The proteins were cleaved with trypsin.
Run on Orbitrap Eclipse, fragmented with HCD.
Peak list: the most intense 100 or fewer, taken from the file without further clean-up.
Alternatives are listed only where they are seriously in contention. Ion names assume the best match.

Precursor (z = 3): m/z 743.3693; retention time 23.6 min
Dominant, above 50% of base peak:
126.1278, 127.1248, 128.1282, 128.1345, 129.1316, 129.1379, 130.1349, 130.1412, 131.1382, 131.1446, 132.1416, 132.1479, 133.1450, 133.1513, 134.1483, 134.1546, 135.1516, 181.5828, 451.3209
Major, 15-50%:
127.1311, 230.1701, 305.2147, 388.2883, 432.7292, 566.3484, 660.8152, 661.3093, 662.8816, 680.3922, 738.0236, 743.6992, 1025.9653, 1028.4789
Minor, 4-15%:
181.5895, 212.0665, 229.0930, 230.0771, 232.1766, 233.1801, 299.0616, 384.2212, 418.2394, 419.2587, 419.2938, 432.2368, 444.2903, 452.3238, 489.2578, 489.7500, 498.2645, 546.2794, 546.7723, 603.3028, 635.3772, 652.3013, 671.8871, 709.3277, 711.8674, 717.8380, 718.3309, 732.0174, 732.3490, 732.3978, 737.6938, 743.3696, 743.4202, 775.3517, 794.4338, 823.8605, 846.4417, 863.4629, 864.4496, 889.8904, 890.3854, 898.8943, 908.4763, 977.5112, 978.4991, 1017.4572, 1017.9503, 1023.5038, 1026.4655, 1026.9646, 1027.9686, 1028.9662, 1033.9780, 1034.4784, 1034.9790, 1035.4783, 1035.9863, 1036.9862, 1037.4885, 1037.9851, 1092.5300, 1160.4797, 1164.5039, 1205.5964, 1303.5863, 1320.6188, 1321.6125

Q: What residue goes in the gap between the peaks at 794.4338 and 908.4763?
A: Taking the difference yields 114.0425, in agreement with asparagine (N), residue mass 114.0429.

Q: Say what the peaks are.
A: reporter ion = 135.1516, reporter ion = 129.1316, reporter ion = 133.1513, reporter ion = 131.1382, reporter ion = 130.1412, reporter ion = 131.1446, reporter ion = 130.1349, reporter ion = 134.1483, reporter ion = 134.1546, reporter ion = 129.1379, reporter ion = 128.1282, reporter ion = 133.1450, reporter ion = 128.1345, reporter ion = 126.1278, reporter ion = 127.1248, reporter ion = 132.1479, y1 = 451.3209, reporter ion = 132.1416, reporter ion = 127.1311, precursor 3+ 13C = 743.6992, y2 = 566.3484, whole tag = 305.2147, b9 2+ = 660.8152, y3 = 680.3922, precursor-NH3 3+ 13C = 738.0236, precursor 3+ = 743.3696, y4 = 794.4338, b5 = 863.4629, b9-NH3 2+ = 652.3013, y5 = 908.4763, b9 = 1320.6188, b6 2+ = 489.2578, b9 13C = 1321.6125, b6 = 977.5112, b7 2+ = 546.2794, precursor-NH3 3+ = 737.6938, b4-NH3 = 732.3978, b10 2+ = 717.8380, b3 = 635.3772, b10-NH3 2+ = 709.3277, b8 2+ = 603.3028, b5-NH3 = 846.4417, y1 13C = 452.3238, b8 = 1205.5964, b9-NH3 = 1303.5863, b5 2+ = 432.2368, y6 = 1023.5038

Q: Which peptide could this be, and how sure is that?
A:
- [+304.2071]-RSSNNNNNDNNNDK[+304.2071] 99%

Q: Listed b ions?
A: b3, b5, b6, b7, b8, b9 and b10.

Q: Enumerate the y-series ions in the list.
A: y1, y2, y3, y4, y5 and y6.

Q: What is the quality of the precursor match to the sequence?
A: The m/z calculates to 743.3680, so the error is +1.7 ppm.